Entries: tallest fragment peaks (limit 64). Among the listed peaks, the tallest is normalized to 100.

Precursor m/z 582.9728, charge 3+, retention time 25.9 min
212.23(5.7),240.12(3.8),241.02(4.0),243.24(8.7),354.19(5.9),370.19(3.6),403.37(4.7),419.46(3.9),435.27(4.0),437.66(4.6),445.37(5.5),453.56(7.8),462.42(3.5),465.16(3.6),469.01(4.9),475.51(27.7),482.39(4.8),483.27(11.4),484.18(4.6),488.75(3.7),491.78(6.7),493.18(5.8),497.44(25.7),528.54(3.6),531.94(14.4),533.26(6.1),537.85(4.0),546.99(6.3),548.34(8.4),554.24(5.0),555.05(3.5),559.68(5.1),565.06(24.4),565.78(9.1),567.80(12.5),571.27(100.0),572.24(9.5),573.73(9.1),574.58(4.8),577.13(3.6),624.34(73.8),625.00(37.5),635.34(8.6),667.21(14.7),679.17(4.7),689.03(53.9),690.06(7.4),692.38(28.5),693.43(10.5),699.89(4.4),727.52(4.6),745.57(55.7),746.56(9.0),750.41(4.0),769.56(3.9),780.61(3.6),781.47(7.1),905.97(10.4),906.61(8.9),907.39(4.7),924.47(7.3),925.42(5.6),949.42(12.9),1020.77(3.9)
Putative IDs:
1. QELEANLGSLGSSGTKR: firm
Modified residues: none | Calculated monoisotopic mass: 1745.8908 Da | Bond coverage: 10 of 16 | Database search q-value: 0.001 | Protein match: Lipophosphoglycan biosynthetic protein, putative (Tb03.28C22.1060, Q57W94) | Location: 132-148 | Measured neutral mass: 1745.897 Da | Order not shown by the fragments: Q1-E2, G8-S9, S13-R17
Fragment assignments:
* 548.34 = y(5)
* 635.34 = y(6)
* 692.38 = y(7)
* 403.37 = y(8)++
* 949.42 = y(10)
* 475.51 = y(10)++
* 531.94 = y(11)++
* 624.34 = y(13)++
* 689.03 = y(14)++
* 745.57 = y(15)++
* 497.44 = y(15)+++
* 571.27 = b(5)
* 240.12 = b(2)-H2O
* 354.19 = b(3)-NH3
* 483.27 = b(4)-NH3
* 554.24 = b(5)-NH3
* 667.21 = b(6)-H2O
* 781.47 = b(7)-NH3
* 924.47 = b(9)-H2O
* 484.18 = b(4)-NH3 isotope
* 572.24 = b(5) isotope
* 693.43 = y(7) isotope

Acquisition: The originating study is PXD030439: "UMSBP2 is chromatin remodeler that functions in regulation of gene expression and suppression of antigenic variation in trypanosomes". The analysed material came from Trypanosoma brucei. The sample: material: cell lysate; treatment: affinity pull-down with TbUMSBP2 bait; extract: high-salt eluate, SDS-PAGE gel band, tryptic digest. The protein sample was treated with trypsin for digestion. MS/MS on LTQ Orbitrap, fragmentation by CID. Expect fragment mass errors of up to 0.5 m/z.